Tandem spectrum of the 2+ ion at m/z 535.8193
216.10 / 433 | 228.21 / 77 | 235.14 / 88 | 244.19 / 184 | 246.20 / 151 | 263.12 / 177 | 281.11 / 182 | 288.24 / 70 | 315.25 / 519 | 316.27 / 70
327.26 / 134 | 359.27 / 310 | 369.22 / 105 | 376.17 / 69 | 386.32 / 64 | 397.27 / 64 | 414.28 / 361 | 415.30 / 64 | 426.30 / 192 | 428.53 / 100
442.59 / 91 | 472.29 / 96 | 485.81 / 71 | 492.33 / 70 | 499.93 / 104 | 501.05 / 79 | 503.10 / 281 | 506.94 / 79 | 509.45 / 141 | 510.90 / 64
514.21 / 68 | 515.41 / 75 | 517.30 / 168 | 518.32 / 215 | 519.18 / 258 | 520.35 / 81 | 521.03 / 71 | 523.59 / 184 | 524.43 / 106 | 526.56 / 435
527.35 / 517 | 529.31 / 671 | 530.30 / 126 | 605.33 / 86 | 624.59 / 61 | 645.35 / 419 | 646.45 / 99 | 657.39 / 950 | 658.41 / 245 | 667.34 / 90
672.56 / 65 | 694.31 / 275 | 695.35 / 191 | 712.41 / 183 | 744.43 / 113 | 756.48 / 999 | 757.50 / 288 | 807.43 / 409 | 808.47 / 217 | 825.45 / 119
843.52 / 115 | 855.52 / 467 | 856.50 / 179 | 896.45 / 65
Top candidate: TNVVQGLLAR, probability 0.99
Mods: none
Calculated mass: 1069.6244 Da
Error: -0.3 ppm
Bond coverage: 8 of 9
Peaks accounted for:
216.10 → b2
228.21 → y2-H2O
246.20 → y2
315.25 → b3
359.27 → y3
386.32 → a4
397.27 → b4-NH3
414.28 → b4
415.30 → b4 isotope
428.53 → y8²⁺
472.29 → y4
514.21 → a5
526.56 → precursor-H2O²⁺
529.31 → y5
530.30 → y5 isotope
657.39 → y6
658.41 → y6 isotope
694.31 → b7-H2O
712.41 → b7
756.48 → y7
757.50 → y7 isotope
807.43 → b8-H2O
825.45 → b8
855.52 → y8
856.50 → y8 isotope
896.45 → b9

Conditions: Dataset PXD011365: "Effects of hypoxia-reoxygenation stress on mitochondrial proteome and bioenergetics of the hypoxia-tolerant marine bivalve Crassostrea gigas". Organism: Magallana gigas. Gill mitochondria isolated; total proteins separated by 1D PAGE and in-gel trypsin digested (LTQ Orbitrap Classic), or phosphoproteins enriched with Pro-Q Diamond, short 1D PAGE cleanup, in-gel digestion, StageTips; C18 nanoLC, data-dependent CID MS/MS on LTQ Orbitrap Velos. Experimental condition: material: gill mitochondria; extract: phosphoprotein-enriched mitochondrial proteins. The sample was digested using trypsin. Tandem mass spectra were obtained by CID. Fragments were measured at unit resolution, so match them within 0.5 m/z.